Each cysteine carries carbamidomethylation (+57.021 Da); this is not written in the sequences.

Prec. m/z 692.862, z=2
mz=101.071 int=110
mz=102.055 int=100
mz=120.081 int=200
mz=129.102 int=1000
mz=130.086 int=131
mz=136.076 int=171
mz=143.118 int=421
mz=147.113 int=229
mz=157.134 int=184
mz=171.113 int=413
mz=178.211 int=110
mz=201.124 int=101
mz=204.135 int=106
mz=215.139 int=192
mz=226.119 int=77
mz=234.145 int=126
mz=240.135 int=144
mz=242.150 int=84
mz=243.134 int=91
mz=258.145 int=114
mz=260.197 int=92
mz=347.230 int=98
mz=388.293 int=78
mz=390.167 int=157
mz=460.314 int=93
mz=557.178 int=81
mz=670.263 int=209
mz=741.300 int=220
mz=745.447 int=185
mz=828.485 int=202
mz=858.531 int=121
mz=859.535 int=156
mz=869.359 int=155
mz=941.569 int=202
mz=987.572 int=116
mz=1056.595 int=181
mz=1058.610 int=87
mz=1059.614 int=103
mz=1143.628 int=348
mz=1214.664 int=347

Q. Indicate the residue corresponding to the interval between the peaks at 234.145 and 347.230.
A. A difference of 113.085 is observed; it matches leucine or isoleucine (L/I), residue mass 113.084.

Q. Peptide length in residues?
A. Peptide length = 12 residues.

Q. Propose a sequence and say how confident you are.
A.
* [Acetyl]-SLSM[Oxidation]YGDLLLSK | 90%

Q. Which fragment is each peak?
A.
147.113 y1
234.145 y2
347.230 y3
460.314 y4
745.447 y7
243.134 b2
129.102 y1-H2O
130.086 y1-NH3
102.055 a1
215.139 a2
136.076 Imm-Y